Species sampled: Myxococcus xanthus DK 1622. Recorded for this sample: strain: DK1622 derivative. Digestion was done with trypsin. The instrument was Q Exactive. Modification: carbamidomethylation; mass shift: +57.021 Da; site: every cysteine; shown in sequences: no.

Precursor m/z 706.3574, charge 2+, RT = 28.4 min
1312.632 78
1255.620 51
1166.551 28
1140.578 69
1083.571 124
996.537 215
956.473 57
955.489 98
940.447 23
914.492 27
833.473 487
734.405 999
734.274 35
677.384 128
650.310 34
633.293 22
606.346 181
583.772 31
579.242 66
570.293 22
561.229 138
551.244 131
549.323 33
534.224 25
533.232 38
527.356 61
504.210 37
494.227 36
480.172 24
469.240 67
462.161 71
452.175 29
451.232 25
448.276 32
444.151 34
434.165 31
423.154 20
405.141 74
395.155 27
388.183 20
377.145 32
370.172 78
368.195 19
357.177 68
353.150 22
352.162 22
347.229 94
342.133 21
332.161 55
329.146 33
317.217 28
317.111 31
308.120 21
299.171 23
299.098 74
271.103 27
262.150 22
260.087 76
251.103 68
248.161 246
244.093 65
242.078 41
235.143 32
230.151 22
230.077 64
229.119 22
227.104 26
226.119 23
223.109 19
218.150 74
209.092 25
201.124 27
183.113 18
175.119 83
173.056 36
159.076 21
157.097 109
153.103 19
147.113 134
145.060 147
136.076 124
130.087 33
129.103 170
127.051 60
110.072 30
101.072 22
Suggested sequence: VGDGSYVGAGTTVTK (prob. 0.99)
Molecular formula: C60H98N16O23
Mass error: +0.8 ppm
Bonds covered: 13 of 14
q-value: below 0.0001
Protein: Bifunctional protein GlmU (glmU, Q1DCI1)
Location: 418-432
Residues whose order the peaks leave open: D3-G4
What each peak is: 734.41: y8, 833.47: y9, 248.16: y2, 996.54: y10, 606.35: y6, 129.10: a2, 145.06: internal GS, 561.23: b6-H2O, 147.11: y1, 551.24: a6, 677.38: y7, 1083.57: y11, 136.08: imm Y, 157.10: b2, 347.23: y3, 1312.63: y14, 260.09: internal DGS, 251.10: internal SY, 579.24: b6, 230.08: internal GDG, 127.05: internal GS-H2O, 1255.62: y13, 242.08: internal DGS-H2O, 173.06: internal GD, 130.09: y1-NH3, 329.15: b4, 549.32: y5, 448.28: y4, 317.11: internal GDGS, 201.12: internal TV, 230.15: y2-H2O, 159.08: internal GT, 423.15: internal DGSY, 223.11: internal SY-CO, 183.11: internal TV-H2O